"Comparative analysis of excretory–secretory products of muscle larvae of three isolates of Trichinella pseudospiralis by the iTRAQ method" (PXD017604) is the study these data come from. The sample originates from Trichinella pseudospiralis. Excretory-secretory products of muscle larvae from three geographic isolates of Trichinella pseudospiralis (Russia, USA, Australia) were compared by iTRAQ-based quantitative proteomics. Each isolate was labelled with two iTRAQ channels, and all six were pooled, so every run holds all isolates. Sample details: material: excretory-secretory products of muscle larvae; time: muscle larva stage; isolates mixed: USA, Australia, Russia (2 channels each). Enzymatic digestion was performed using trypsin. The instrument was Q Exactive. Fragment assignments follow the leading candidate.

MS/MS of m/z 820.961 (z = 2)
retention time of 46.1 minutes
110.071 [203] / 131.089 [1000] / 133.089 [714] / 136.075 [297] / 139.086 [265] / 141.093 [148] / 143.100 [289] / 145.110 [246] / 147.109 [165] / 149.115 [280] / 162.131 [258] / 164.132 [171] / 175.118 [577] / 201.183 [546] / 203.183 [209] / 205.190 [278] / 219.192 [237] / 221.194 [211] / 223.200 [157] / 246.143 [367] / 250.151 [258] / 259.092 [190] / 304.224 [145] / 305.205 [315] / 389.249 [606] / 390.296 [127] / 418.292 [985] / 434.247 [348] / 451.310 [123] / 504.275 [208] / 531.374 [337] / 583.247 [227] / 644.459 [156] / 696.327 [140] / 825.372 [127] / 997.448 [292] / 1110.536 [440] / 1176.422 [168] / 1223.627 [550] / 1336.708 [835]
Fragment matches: 175.12 = y1 +R; 389.25 = y3 +TL; 504.28 = y4 +D; 997.45 = y8; 1110.54 = y9 +L; 1223.63 = y10 +I; 418.29 = b1 +(itraq8)-L; 531.37 = b2 +I; 644.46 = b3 +L; 1336.71 = b9-NH3; 390.30 = a1; 136.08 = immonium Y
Candidates, best first:
1) (itraq8)-LILSNYEDTLR (confidence 0.99)
PTMs: an iTRAQ 8-plex tag on the N-terminus
Chemical formula: C66[13C]7H121N18[15N]O23
Bonds covered: 6 of 10
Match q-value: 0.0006